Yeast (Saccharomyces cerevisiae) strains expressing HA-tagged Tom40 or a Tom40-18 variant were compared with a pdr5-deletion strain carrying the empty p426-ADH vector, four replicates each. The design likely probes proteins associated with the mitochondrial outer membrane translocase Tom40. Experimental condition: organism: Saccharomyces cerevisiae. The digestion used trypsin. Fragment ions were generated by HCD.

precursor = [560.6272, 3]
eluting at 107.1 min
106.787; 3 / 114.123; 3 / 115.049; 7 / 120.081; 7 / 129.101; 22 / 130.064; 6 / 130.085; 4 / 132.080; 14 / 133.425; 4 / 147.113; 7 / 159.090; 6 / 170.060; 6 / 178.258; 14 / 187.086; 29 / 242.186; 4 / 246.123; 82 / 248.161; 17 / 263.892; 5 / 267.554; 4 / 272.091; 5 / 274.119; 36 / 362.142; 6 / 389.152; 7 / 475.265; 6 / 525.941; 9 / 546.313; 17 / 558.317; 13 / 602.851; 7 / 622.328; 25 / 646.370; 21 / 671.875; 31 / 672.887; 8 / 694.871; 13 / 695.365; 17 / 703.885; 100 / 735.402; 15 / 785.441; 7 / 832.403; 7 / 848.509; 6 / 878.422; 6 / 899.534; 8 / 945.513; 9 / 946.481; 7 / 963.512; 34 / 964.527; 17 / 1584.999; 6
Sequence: SWDSLKDLIM[+15.9949]QVTK (near certain, 99%)
Molecular formula: C74H122N18O24S; Theoretical neutral mass: 1678.8600 Da; Explained intensity: 66%; Backbone bonds with an ion: 9 of 13; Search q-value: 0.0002
Annotated peaks:
y12²⁺	703.885
a2	246.123
b2	274.119
y8	963.512
y5	622.328
y1-H2O	129.101
y11²⁺	646.370
y2	248.161
y9²⁺	546.313
y12-NH3²⁺	695.365
y6	735.402
y12-H2O²⁺	694.871
y8-H2O	945.513
y1	147.113
y10²⁺	602.851
b3	389.152
y8-NH3	946.481
immonium W	159.090
y1-NH3	130.085
internal LK	242.186